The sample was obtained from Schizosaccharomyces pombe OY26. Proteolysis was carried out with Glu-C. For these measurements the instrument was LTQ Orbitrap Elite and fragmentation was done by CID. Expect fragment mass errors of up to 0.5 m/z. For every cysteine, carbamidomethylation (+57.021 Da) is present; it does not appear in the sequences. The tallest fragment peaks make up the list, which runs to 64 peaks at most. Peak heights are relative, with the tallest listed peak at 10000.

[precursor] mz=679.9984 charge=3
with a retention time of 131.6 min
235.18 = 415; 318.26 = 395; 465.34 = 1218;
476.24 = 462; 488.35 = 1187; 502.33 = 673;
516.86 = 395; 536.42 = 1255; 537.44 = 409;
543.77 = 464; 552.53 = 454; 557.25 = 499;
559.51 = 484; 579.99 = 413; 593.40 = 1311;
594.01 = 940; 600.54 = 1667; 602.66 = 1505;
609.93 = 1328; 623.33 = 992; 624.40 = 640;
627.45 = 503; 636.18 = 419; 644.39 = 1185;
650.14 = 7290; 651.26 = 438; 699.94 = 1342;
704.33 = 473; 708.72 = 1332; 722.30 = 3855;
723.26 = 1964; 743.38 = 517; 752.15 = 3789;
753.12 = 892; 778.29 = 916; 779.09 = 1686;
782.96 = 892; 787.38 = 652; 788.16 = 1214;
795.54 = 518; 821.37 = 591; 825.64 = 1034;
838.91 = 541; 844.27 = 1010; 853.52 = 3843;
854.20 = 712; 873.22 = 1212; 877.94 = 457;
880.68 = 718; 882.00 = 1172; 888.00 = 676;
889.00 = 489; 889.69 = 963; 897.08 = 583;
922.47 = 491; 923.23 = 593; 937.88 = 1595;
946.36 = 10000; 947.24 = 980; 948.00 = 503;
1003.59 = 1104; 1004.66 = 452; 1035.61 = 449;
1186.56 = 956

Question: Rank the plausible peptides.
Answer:
1. GFDEGRDLIITVVSAMGEE, 99%

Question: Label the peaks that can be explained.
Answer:
y4 465.34
y5 536.42
y6 623.33
y7 722.30
y8 821.37
y9 922.47
y10 1035.61
y15^2 795.54
b9 1003.59
b9^2 502.33
b13^2 708.72
b14^2 752.15
b18^2 946.36
y7-18 704.33
b5-18 488.35
b6-18 644.39
b11-18^2 600.54
b12-18^2 650.14
b16-18^2 844.27
y5 13C 537.44
y7 13C 723.26
b9 13C 1004.66